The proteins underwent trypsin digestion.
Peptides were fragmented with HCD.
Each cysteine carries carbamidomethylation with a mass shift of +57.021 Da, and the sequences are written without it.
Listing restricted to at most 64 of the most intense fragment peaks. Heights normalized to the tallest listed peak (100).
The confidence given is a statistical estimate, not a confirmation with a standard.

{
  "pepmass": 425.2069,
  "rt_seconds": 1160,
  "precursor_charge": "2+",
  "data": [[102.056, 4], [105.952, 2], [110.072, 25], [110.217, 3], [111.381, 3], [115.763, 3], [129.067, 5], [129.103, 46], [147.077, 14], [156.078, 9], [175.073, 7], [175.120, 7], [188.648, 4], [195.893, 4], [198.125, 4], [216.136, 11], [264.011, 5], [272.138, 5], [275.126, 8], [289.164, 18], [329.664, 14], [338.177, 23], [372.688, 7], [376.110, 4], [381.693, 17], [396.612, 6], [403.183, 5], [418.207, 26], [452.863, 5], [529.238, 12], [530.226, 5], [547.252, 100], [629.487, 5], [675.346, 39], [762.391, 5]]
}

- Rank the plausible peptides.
  SSKEENR
Chance of being right: 99%
Alternatives: none

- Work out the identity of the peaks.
  102.056 → imm E
147.077 → a2
175.073 → b2
175.120 → y1
198.125 → SK-H2O internal
216.136 → SK internal
272.138 → y2-NH3
289.164 → y2
329.664 → y5-NH3²⁺
338.177 → y5²⁺
372.688 → y6-H2O²⁺
381.693 → y6²⁺
418.207 → y3
529.238 → y4-H2O
530.226 → y4-NH3
547.252 → y4
675.346 → y5

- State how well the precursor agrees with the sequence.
  The calculated m/z comes out at 425.2067, for an error of +0.5 ppm.

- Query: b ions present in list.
  b2.

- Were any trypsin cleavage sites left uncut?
  Number missed: 1, directly after K3.